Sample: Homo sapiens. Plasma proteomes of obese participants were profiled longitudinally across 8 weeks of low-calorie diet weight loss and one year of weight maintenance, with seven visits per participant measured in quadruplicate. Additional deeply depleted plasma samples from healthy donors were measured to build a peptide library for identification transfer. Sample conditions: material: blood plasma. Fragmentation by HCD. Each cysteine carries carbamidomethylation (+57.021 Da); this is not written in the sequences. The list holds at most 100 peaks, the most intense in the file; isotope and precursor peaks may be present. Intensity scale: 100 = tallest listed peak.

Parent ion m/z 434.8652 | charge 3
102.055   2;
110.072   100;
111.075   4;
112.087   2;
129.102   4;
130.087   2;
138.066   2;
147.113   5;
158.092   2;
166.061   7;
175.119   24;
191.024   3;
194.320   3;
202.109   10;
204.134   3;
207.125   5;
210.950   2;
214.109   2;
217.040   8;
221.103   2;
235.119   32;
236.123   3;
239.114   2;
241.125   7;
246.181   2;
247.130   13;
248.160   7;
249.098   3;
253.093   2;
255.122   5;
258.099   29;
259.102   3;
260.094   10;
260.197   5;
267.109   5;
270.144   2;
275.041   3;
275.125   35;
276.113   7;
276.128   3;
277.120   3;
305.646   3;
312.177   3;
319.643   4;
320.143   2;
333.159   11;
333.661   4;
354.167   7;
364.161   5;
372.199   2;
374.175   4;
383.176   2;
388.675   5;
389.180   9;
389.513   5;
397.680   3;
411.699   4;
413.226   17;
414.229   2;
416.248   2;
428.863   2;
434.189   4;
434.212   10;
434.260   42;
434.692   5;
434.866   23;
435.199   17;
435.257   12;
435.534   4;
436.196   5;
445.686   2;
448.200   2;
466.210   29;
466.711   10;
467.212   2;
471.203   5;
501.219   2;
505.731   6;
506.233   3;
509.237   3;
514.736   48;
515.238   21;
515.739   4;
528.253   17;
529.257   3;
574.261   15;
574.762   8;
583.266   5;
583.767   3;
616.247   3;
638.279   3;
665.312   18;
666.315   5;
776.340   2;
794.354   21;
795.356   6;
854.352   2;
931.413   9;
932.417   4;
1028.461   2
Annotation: {"175.12": "y1", "312.18": "y2", "413.23": "y3", "528.25": "y4", "665.31": "y5", "333.16": "y5^2", "794.35": "y6", "397.68": "y6^2", "931.41": "y7", "466.21": "y7^2", "1028.46": "y8", "514.74": "y8^2", "583.27": "y9^2", "389.18": "y9^3", "275.13": "b2", "138.07": "b2^2", "509.24": "b4", "255.12": "b4^2", "638.28": "b5", "319.64": "b5^2", "445.69": "b7^2", "158.09": "y1-NH3", "776.34": "y6-H2O", "388.68": "y6-H2O^2", "505.73": "y8-H2O^2", "574.26": "y9-H2O^2", "354.17": "b3-H2O", "247.13": "a2", "428.86": "p-H2O^3", "434.87": "p^3", "207.13": "int(HP-CO)", "221.10": "int(TH-H2O)", "235.12": "int(HP)", "239.11": "int(TH)", "249.10": "int(HE-H2O)", "253.09": "int(HD)", "267.11": "int(HE)", "364.16": "int(PHE)", "501.22": "int(HPHE)", "616.25": "int(PHEHD)", "102.06": "immonium E", "110.07": "immonium H", "112.09": "immonium R-NH3", "111.08": "immonium H 13C", "236.12": "int(HP) 13C", "276.13": "b2 13C", "320.14": "b5^2 13C", "333.66": "y5^2 13C", "389.51": "y9^3 13C", "414.23": "y3 13C", "435.20": "p^3 13C", "435.53": "p^3 13C2", "466.71": "y7^2 13C", "467.21": "y7^2 13C2", "506.23": "y8-H2O^2 13C", "515.24": "y8^2 13C", "515.74": "y8^2 13C2", "529.26": "y4 13C", "574.76": "y9-H2O^2 13C", "583.77": "y9^2 13C", "666.32": "y5 13C", "795.36": "y6 13C", "932.42": "y7 13C"}
Peptide: HHPHEHDTHR
Confidence: 99%
Error: -1.9 ppm | Protein match: Histidine-rich glycoprotein (HRG, P04196) | Taxon: Homo sapiens